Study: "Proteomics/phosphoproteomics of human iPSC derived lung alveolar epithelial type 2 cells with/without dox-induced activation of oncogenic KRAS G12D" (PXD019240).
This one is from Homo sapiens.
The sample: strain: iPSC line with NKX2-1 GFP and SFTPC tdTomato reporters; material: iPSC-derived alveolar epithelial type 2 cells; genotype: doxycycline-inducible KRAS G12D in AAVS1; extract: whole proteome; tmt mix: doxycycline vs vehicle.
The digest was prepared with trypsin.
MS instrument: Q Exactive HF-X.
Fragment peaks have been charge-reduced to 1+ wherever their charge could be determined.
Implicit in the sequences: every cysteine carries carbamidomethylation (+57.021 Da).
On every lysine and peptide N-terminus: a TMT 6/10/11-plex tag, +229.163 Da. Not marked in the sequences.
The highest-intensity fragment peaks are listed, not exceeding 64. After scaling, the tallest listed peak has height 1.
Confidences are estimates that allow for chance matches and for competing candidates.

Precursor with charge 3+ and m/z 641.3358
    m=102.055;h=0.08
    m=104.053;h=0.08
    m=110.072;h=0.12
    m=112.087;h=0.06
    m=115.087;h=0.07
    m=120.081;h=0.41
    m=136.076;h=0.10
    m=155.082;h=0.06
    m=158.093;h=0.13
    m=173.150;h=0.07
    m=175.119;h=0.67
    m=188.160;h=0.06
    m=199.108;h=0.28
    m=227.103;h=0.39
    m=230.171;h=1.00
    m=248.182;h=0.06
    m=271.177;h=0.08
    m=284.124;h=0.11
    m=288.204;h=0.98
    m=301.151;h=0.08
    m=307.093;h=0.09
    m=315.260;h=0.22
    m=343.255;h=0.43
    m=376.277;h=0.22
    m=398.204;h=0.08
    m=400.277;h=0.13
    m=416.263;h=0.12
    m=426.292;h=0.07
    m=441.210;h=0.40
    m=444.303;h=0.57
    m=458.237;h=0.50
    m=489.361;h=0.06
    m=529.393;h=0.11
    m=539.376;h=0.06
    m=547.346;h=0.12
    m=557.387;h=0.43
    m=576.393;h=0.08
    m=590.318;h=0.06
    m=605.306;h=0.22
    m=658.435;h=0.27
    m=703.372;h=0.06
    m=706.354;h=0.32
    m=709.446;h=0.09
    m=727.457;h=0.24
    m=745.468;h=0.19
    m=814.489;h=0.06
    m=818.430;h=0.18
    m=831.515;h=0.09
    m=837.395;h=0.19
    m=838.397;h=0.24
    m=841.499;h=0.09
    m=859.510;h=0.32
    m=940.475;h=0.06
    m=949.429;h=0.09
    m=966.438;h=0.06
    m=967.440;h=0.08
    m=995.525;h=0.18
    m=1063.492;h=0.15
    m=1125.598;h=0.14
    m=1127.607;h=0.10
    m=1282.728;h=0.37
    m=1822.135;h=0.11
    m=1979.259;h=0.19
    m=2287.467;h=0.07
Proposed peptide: LTITSNPEMTFPGER - 0.99
Modifications: only the fixed ones | Monoisotopic mass: 1920.9818 Da | Intensity explained: 64% | Bond coverage: 12 of 14 | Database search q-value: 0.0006
Fragment matches:
- whole tag, 230.17
- y1, 175.12
- b2, 444.30
- y4, 458.24
- b3, 557.39
- b1, 343.26
- F immonium, 120.08
- y4-NH3, 441.21
- internal PE, 227.10
- y6, 706.35
- b6, 859.51
- internal PE-CO, 199.11
- b4, 658.44
- b5-H2O, 727.46
- y5, 605.31
- a1, 315.26
- y7, 837.40
- b5, 745.47
- y9, 1063.49
- y1-NH3, 158.09
- internal PGE, 284.12
- a3, 529.39
- b6-H2O, 841.50
- a6, 831.52
- M immonium, 104.05
- E immonium, 102.06
- b2-H2O, 426.29
- b3-H2O, 539.38
- y8, 966.44
- internal PG, 155.08
- R-NH3 immonium, 112.09